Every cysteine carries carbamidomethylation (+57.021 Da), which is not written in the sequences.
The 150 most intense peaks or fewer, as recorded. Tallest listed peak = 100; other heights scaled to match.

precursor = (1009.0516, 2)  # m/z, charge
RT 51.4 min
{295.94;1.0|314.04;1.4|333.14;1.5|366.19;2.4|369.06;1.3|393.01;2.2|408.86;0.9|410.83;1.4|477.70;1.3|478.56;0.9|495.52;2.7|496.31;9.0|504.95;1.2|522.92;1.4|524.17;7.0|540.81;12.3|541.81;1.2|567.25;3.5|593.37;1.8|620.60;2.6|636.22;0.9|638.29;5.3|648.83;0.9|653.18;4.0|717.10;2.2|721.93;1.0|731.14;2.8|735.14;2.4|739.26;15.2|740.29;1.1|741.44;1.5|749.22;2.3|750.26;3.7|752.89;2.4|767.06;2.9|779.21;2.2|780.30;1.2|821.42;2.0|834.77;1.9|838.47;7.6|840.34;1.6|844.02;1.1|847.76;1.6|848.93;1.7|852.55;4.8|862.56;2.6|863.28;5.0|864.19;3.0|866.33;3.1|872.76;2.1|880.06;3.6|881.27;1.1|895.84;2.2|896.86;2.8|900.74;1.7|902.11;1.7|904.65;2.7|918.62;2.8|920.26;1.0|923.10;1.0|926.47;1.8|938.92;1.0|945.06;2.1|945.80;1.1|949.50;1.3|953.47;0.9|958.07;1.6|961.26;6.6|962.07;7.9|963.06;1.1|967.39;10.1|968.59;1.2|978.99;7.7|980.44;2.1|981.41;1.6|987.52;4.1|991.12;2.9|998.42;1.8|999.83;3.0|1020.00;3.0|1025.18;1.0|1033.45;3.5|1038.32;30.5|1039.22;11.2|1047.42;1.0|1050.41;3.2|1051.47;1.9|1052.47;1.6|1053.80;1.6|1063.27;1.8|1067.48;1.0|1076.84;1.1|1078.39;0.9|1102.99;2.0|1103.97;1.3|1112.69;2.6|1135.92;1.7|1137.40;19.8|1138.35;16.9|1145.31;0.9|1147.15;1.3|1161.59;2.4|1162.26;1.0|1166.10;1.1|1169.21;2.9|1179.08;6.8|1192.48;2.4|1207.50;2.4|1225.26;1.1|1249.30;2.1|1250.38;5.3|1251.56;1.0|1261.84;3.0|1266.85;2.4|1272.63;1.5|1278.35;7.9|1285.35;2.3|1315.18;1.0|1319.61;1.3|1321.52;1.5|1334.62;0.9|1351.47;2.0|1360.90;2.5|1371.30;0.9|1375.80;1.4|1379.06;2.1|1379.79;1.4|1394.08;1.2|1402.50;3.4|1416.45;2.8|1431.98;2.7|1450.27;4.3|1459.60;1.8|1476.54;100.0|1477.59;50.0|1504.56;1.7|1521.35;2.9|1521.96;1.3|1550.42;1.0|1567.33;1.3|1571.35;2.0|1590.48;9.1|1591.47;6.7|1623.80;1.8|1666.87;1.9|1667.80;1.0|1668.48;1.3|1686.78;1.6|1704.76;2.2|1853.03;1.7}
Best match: LLSLNPELVAEVTAAYGEK, 99%
Calculated mass: 2016.0779 Da
Intensity explained: 55%
Backbone bonds with an ion: 10 of 18
Protein match: Polyribonucleotide nucleotidyltransferase (pnp, A0A2T5IRH4)
Residues: 234-252
Neutral mass: 2016.089 Da
Labelled peaks:
mz,ion
496.31,y4
524.17,b5-NH3
567.25,y5
739.26,y7
740.29,y7 isotope
749.22,b7-H2O
750.26,b7-NH3
821.42,y8-NH3
838.47,y8
863.28,b8-NH3
864.19,b8-NH3 isotope
895.84,y17++
967.39,y9
968.59,y9 isotope
1033.45,b10-NH3
1038.32,y10
1039.22,y10 isotope
1050.41,b10
1051.47,b10 isotope
1137.40,y11
1138.35,y11 isotope
1161.59,b11-H2O
1476.54,y14
1477.59,y14 isotope
1590.48,y15
1591.47,y15 isotope

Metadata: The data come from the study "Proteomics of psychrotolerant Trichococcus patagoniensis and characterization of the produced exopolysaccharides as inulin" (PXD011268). Sampled organism(s): Trichococcus patagoniensis. Experimental condition: strain: DSM 18806T; material: cells; treatment: growth at 30 °C; extract: French press lysate, in-gel tryptic digest; fraction: gel slice a. Proteins were proteolysed with trypsin. Fragmentation: CID; instrument: LTQ Orbitrap. MS2 resolution: low (0.5 m/z tolerance).